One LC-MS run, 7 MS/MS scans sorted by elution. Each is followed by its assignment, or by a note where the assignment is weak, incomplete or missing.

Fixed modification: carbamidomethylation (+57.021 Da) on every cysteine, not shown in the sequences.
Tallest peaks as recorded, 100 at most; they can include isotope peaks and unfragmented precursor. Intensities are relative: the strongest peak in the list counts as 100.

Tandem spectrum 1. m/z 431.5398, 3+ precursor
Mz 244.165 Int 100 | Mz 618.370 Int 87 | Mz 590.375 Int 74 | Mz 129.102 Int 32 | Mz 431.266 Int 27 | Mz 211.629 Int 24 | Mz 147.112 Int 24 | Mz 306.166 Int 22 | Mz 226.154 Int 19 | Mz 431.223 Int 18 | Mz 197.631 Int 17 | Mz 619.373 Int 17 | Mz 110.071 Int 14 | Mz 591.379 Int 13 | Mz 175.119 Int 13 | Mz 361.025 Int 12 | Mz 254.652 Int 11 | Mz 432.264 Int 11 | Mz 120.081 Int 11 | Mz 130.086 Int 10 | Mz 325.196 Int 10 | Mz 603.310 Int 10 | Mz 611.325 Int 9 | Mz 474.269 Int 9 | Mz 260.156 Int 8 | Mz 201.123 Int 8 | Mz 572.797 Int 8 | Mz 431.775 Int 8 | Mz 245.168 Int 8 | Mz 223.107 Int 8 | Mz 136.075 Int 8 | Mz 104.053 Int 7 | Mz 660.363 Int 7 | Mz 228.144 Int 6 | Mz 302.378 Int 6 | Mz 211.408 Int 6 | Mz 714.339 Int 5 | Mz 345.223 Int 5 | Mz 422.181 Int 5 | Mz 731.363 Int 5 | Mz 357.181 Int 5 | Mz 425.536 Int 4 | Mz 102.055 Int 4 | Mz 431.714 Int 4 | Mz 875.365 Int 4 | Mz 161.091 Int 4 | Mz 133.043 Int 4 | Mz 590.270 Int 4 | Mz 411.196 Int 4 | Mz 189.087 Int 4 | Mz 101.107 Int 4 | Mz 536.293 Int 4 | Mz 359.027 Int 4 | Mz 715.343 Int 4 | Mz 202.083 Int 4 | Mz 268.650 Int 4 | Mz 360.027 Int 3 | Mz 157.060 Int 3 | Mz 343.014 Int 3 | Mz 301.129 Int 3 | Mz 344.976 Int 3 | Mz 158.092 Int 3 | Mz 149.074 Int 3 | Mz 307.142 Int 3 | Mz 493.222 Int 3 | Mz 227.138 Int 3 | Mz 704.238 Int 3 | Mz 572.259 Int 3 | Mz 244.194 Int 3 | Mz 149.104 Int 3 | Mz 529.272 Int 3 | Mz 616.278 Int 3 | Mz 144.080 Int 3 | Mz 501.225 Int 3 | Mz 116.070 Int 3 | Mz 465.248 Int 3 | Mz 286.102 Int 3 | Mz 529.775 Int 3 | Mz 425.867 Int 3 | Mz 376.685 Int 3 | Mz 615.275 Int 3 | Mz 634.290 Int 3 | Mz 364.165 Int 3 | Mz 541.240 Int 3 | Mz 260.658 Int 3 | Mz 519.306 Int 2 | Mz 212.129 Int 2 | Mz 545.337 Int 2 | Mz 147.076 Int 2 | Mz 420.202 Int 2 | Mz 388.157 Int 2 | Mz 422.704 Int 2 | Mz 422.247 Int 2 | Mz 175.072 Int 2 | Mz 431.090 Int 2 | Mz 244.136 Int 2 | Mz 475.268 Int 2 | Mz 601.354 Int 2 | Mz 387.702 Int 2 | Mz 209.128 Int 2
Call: unassigned

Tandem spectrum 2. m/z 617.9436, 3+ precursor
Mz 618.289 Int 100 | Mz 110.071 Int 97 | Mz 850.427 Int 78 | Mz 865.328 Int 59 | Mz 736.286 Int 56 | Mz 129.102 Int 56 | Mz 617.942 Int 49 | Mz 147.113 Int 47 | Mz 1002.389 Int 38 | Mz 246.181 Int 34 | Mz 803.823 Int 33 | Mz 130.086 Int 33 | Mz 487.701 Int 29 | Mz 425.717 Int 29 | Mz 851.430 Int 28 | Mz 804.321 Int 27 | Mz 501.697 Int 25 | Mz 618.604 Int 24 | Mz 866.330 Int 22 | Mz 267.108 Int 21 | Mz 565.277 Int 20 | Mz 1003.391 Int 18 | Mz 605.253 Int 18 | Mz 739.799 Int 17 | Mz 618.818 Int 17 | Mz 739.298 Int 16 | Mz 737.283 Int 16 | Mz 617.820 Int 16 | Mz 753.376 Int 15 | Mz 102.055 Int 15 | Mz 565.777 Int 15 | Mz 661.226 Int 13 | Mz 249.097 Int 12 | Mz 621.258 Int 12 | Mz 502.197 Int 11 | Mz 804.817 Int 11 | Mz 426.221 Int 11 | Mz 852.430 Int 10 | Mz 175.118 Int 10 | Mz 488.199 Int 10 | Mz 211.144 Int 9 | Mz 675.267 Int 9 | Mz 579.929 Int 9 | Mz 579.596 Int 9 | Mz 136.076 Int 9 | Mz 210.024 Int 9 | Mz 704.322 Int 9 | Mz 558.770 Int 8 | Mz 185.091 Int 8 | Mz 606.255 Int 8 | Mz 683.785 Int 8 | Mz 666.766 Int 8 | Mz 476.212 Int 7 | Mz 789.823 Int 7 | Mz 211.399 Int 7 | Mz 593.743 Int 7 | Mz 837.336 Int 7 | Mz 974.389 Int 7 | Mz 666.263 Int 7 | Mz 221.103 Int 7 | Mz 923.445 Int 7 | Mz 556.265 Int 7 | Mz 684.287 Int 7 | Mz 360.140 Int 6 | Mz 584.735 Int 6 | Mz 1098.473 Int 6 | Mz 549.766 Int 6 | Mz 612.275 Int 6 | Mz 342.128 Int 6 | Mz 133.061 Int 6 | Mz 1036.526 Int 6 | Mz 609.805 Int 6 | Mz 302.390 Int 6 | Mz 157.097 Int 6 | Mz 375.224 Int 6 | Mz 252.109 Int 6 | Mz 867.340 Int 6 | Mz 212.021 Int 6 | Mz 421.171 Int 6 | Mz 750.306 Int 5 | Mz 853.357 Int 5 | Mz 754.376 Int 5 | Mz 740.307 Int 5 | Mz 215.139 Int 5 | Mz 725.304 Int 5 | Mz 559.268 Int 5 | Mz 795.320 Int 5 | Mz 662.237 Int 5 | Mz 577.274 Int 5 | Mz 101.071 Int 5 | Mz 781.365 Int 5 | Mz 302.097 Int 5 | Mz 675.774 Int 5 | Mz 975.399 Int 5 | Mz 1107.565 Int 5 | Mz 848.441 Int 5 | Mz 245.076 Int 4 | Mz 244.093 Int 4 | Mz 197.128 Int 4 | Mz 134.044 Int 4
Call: unassigned

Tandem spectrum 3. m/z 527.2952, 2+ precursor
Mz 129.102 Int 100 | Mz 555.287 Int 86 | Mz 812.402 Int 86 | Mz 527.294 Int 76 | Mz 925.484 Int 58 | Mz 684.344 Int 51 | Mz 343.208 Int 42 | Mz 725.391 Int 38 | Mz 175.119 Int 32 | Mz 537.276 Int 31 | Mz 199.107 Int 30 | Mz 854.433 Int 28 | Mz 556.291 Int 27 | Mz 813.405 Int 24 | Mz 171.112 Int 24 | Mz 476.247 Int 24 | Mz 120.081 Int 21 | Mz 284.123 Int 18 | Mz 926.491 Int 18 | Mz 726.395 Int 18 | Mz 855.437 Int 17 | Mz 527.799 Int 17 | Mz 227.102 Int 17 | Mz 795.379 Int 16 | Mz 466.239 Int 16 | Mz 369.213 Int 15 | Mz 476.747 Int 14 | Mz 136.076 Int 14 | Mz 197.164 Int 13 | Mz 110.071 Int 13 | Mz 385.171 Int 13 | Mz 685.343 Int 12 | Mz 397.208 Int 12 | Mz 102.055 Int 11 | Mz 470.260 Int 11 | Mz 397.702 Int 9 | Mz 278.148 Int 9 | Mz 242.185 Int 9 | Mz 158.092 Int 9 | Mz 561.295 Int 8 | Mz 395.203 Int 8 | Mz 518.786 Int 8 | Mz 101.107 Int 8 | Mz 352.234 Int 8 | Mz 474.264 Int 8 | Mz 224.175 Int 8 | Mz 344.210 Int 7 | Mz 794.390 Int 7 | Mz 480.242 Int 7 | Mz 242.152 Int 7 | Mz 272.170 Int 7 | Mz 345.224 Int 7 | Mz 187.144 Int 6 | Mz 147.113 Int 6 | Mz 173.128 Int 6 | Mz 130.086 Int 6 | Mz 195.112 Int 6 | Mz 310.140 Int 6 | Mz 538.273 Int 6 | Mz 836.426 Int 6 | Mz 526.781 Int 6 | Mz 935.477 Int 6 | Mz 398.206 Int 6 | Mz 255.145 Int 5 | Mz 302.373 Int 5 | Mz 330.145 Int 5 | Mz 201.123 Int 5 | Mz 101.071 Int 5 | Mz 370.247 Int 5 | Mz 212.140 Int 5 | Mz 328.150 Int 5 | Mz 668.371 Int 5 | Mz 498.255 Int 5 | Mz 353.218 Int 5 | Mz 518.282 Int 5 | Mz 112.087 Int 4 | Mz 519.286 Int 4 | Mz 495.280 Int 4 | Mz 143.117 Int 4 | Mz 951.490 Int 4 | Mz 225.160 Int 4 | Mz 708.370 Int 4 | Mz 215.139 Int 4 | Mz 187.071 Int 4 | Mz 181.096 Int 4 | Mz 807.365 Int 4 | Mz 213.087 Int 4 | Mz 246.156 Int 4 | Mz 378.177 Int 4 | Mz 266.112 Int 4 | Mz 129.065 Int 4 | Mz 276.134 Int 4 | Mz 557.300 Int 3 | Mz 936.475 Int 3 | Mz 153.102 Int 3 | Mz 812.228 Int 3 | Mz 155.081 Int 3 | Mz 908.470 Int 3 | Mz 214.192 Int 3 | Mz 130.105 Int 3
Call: KLQFAAGYR, 98%
PTMs: none
Mass error: -0.8 ppm
Bond coverage: 7 of 8
Peaks accounted for:
* 101.071 = imm(Q)
* 101.107 = a1
* 112.087 = imm(R-NH3)
* 120.081 = imm(F)
* 136.076 = imm(Y)
* 158.092 = y1-NH3
* 175.119 = y1
* 214.192 = a2
* 224.175 = b2-H2O
* 225.160 = b2-NH3
* 242.185 = b2
* 352.234 = b3-H2O
* 353.218 = b3-NH3
* 370.247 = b3
* 378.177 = y3-NH3
* 395.203 = y3
* 466.239 = y4
* 518.786 = parent-NH3^2
* 519.286 = parent-NH3^2 iso1
* 527.294 = parent^2
* 527.799 = parent^2 iso1
* 537.276 = y5
* 538.273 = y5 iso1
* 684.344 = y6
* 685.343 = y6 iso1
* 795.379 = y7-NH3
* 812.402 = y7
* 813.405 = y7 iso1
* 925.484 = y8
* 926.491 = y8 iso1
Probably co-isolated: TPEGLPDAPR, charge 2, m/z 526.77; its peaks: b2 199.107, y2 272.170, b3 328.150, y3 343.208, b4 385.171, b5 498.255, y5 555.287, y6 668.371, y7 725.391, y8 854.433, y9 951.490

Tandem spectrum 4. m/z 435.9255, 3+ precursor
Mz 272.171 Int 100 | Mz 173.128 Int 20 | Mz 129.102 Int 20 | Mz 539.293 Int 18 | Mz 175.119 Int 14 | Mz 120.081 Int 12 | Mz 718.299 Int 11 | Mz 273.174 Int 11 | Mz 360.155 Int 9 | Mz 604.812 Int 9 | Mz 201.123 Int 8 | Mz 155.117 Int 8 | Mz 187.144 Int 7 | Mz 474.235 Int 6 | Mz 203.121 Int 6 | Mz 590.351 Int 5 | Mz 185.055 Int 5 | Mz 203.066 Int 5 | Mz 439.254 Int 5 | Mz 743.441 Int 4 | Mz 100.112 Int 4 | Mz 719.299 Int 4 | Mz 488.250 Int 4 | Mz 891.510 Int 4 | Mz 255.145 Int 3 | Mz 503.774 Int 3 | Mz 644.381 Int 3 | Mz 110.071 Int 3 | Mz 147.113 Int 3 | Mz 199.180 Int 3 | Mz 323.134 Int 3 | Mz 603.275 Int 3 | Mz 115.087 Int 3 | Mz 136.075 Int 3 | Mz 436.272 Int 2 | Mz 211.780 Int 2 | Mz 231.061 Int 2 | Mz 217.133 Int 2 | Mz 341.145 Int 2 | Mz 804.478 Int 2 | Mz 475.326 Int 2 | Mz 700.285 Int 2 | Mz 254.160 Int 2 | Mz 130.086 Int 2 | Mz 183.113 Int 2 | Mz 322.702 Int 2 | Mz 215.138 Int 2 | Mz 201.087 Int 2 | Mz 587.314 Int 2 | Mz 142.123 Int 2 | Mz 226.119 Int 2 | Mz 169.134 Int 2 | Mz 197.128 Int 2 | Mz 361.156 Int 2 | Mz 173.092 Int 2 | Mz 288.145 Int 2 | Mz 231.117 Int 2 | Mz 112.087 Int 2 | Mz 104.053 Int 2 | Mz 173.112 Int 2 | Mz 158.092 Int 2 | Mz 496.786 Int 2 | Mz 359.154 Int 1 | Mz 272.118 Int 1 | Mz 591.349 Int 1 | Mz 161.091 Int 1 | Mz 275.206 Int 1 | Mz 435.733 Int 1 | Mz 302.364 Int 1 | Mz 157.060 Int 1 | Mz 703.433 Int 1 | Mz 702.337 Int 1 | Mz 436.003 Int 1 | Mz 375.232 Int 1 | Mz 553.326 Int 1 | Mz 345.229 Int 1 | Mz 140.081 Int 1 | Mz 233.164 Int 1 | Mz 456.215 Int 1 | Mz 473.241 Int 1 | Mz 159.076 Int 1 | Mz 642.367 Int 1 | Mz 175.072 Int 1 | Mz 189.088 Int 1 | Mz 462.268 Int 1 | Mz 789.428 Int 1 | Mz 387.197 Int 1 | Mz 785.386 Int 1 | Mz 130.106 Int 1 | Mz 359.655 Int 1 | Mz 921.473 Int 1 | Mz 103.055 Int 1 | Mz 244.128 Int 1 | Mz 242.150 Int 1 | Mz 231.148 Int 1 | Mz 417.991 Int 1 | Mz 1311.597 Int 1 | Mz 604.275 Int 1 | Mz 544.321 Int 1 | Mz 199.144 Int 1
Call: none found

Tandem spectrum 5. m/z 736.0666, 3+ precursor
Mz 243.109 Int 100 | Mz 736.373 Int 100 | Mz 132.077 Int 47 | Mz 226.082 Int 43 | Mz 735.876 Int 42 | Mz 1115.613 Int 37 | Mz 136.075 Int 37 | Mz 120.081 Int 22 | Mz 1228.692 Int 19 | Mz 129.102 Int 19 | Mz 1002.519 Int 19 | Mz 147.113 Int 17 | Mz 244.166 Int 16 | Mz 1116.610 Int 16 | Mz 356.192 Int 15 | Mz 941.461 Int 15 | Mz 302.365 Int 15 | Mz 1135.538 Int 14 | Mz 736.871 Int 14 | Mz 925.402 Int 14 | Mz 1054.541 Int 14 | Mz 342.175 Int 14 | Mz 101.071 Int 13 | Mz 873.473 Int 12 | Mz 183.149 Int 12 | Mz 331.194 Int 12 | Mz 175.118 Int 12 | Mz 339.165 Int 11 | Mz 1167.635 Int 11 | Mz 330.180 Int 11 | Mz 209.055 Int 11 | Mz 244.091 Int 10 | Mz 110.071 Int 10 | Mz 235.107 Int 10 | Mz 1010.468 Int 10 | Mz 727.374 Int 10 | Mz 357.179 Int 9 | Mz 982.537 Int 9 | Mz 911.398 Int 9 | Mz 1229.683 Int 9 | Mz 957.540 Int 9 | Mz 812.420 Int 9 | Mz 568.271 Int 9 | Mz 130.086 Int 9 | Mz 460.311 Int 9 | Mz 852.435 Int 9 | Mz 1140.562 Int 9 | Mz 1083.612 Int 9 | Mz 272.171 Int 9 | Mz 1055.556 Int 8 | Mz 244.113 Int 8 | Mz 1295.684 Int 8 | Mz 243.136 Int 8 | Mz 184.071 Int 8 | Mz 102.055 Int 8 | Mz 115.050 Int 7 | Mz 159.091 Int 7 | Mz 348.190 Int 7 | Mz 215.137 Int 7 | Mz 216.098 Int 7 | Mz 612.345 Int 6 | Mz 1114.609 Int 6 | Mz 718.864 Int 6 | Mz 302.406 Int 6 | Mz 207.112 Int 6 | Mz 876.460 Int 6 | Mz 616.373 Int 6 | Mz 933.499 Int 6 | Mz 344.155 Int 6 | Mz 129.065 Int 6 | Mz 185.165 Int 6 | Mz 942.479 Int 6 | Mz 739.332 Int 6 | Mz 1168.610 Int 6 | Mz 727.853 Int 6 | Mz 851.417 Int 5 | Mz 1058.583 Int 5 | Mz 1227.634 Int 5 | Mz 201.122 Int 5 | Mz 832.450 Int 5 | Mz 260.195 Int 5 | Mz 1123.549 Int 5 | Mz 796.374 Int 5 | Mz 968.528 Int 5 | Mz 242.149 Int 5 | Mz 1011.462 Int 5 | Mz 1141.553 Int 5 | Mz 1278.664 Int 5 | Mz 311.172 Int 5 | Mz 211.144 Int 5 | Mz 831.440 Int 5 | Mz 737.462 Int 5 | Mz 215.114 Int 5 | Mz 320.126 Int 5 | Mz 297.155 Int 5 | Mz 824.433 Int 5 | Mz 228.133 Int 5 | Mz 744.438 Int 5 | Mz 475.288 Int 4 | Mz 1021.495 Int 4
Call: NQVLSQQLQLLEAEHNTLK, 99%
PTMs: none
Mass error: +1.2 ppm
Bond coverage: 12 of 18
Protein: Golgb1 protein (Golgb1, B2RWW2)
Peaks accounted for:
* 101.071 = imm(Q)
* 102.055 = imm(E)
* 110.071 = imm(H)
* 129.102 = y1-H2O
* 130.086 = y1-NH3
* 147.113 = y1
* 215.114 = a2
* 226.082 = b2-NH3
* 243.109 = b2
* 244.113 = b2 iso1
* 260.195 = y2
* 342.175 = b3
* 344.155 = int. SQQ
* 475.288 = y4
* 612.345 = y5
* 812.420 = y7
* 824.433 = y14-NH3^2
* 876.460 = y15^2
* 941.461 = y8
* 942.479 = y8 iso1
* 982.537 = y17^2
* 1054.541 = y9
* 1055.556 = y9 iso1
* 1167.635 = y10
* 1278.664 = y11-NH3
* 1295.684 = y11

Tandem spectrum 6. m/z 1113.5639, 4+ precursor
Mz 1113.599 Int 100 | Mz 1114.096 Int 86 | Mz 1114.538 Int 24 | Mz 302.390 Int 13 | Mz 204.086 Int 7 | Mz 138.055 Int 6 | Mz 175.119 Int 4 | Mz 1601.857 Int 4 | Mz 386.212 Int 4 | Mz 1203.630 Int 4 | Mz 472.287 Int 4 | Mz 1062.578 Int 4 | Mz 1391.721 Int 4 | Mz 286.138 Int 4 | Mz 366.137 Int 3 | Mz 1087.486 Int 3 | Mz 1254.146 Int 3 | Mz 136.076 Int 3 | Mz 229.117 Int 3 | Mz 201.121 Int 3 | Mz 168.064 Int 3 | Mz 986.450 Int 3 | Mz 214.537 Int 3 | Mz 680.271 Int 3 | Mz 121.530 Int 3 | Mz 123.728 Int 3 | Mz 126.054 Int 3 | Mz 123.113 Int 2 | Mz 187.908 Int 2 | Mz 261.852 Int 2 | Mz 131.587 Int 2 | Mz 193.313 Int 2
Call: CLFTAQHITDVLHRCPTVLQEDPNELEYKFQPVPLSR, 60%
Peaks accounted for:
* 136.076 = imm(Y)
* 175.119 = y1
* 472.287 = y4

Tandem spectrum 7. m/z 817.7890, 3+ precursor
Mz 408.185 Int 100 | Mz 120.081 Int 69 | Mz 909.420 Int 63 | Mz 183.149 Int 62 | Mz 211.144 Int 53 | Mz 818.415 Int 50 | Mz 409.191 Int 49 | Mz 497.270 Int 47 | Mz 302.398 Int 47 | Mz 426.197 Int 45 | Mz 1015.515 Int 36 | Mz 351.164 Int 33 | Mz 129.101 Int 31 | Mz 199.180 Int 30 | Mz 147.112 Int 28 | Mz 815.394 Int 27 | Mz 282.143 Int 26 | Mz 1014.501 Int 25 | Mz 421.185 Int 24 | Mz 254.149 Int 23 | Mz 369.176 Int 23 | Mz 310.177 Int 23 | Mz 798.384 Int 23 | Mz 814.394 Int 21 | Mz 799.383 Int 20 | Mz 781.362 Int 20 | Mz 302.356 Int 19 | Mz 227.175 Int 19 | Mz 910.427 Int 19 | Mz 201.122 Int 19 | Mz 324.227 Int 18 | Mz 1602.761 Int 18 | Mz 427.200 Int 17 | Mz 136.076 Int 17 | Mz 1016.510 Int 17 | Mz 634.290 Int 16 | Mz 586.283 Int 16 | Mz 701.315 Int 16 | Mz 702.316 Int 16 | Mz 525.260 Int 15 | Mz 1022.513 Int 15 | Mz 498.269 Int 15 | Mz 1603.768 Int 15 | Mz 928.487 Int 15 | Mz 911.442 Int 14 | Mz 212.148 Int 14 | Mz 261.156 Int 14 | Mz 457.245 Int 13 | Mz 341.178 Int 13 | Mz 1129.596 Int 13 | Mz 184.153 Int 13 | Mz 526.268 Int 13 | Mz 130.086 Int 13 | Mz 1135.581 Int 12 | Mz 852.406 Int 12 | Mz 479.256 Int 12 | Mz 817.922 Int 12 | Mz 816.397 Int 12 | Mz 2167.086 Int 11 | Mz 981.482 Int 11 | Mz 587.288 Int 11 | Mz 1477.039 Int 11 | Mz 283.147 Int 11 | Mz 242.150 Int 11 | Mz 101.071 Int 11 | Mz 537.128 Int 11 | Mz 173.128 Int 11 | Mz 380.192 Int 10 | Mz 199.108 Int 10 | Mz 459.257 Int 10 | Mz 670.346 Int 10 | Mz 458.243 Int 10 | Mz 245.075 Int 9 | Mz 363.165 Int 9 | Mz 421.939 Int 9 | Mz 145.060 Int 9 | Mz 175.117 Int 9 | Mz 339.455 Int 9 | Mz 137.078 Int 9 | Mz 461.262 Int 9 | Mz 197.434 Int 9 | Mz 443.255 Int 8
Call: LIFSVGLQPTLFLLGAFNVCNK, 99%
PTMs: only the fixed ones
Mass error: +2.3 ppm
Bond coverage: 11 of 21
Peaks accounted for:
* 101.071 = imm(Q)
* 120.081 = imm(F)
* 129.101 = y1-H2O
* 130.086 = y1-NH3
* 147.112 = y1
* 199.180 = a2
* 227.175 = b2
* 242.150 = int. LGA
* 261.156 = y2
* 421.185 = y3
* 443.255 = b4-H2O
* 459.257 = int. PTLF
* 461.262 = b4
* 634.290 = y5
* 781.362 = y6
* 852.406 = y7
* 909.420 = y8
* 910.427 = y8 iso1
* 911.442 = y8 iso2
* 1022.513 = y9
* 1135.581 = y10

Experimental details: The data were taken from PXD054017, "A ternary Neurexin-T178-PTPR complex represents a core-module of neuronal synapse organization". Species listed for the study: Mus musculus and Rattus norvegicus. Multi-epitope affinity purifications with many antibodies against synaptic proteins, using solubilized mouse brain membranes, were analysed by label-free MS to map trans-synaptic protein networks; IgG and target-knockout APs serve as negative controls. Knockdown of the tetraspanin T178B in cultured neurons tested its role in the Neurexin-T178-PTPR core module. Experimental condition: material: brain membrane fraction; treatment: none (input membranes); method: Q Exactive HF-X, HCD top25. The proteins underwent trypsin digestion. Precursors were fragmented using HCD.